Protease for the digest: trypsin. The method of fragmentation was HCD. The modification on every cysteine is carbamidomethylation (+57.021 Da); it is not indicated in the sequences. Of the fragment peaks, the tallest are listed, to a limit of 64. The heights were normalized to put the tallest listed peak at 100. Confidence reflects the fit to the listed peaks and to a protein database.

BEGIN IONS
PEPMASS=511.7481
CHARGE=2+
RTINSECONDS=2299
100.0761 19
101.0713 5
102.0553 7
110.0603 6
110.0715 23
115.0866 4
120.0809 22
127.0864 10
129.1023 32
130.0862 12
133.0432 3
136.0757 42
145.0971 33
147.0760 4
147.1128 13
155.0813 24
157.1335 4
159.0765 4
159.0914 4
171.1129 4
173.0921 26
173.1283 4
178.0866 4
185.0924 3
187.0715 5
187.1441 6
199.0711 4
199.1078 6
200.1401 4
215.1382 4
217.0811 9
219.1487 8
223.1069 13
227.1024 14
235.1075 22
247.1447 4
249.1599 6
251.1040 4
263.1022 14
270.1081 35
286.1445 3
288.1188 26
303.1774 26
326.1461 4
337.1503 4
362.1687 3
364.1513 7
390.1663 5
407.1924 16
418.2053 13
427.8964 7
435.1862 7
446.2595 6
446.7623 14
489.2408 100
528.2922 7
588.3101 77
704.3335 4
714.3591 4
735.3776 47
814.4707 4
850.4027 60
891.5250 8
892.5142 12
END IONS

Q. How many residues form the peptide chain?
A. It has 10 residues.

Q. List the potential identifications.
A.
1. ATDFVADRAG, probability 0.99

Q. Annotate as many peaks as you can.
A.
Imm-F	120.08
a2	145.10
y2	147.08
b2-18	155.08
internal AD-28	159.08
internal VA	171.11
b2	173.09
internal AD	187.07
internal TD-18	199.07
internal TD	217.08
internal FV-28	219.15
internal DF-28	235.11
internal FV	247.14
internal DF	263.10
b3-18	270.11
y6-17^2+	286.14
b3	288.12
y3	303.18
internal DFV	362.17
internal TDF	364.15
a4	407.19
y4	418.21
b4	435.19
y5	489.24
y6	588.31
y7	735.38
y8	850.40

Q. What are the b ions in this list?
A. b2, b3 and b4.